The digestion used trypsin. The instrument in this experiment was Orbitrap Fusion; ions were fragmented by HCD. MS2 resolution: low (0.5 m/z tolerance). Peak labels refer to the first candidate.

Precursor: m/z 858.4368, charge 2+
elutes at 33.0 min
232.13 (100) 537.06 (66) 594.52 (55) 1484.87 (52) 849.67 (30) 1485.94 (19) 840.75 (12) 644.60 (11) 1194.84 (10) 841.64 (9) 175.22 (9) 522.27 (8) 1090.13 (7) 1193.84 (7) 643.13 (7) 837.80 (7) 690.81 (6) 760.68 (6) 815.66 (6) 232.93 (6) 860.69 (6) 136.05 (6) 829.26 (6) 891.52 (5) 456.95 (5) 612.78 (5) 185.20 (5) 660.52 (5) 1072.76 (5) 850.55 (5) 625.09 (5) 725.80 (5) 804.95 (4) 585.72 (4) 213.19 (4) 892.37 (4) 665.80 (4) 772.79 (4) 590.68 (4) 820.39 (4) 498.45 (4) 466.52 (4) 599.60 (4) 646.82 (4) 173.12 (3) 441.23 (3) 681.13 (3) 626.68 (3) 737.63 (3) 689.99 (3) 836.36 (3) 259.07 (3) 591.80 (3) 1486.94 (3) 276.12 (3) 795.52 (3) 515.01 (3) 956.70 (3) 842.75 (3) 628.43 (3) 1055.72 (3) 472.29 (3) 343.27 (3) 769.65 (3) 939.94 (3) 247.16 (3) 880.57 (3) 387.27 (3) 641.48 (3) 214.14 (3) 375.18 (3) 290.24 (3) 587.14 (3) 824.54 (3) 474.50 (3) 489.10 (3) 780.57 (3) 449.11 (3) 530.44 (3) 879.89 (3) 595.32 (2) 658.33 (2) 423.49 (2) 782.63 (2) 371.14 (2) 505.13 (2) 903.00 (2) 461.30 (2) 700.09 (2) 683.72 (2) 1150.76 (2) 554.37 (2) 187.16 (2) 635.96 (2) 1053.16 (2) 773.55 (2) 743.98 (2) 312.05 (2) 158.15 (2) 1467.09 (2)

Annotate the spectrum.
y1 +R 175.22
y2 +G 232.13
y8 760.68
y11 +GRV 1072.76
y11(2+) 537.06
y12(2+) +D 594.52
b2 +LV 213.19
b7 644.60
b10 +GRV 956.70
b16 1484.87
y5-NH3 472.29
b9-NH3 840.75
a2 185.20
prec-H2O(2+) 849.67
b16 13C 1485.94

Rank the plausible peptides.
LVSGGDDGRVVATAADGR
How sure: near certain, 99%
Next best: n/a

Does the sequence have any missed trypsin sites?
1, namely after R9.

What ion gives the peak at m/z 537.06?
m/z 537.06 represents y11(2+), namely the last 11 residues (GRVVATAADGR), charge 2+.

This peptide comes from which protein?
WD40 repeat domain-containing protein (KEC54_13135, A0AAX3WLX4), residues 69 to 86; number of other genes with the same peptide: 1.